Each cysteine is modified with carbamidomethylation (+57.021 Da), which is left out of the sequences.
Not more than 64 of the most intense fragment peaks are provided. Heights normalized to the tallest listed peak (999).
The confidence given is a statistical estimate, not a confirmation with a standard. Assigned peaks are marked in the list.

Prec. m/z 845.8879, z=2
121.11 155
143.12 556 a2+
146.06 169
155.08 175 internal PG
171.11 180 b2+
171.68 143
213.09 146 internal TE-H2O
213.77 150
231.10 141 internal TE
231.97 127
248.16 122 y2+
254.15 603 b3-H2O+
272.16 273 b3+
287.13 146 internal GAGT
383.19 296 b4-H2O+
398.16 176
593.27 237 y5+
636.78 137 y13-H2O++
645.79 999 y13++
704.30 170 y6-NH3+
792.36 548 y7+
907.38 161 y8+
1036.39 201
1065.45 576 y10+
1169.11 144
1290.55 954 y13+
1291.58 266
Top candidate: GLTEPGAGTDAQGCQTK (99%)
Formula: C67H111N21O28S
Calculated monoisotopic mass: 1689.7628 Da
Error: -0.9 ppm
Share of listed intensity explained: 81%
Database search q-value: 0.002
Stretches of unproven order: G1-L2, P5-A7, G8-T9, A11-Q12, G13-Q15, T16-K17

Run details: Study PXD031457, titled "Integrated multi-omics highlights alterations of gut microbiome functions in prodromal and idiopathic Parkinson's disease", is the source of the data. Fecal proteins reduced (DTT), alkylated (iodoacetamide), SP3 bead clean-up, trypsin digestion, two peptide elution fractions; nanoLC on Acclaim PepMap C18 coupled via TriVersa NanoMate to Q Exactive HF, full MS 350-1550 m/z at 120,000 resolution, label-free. Experimental condition: organism: human gut metagenome; material: feces. The enzyme used for digestion was trypsin. Data were collected on Q Exactive HF.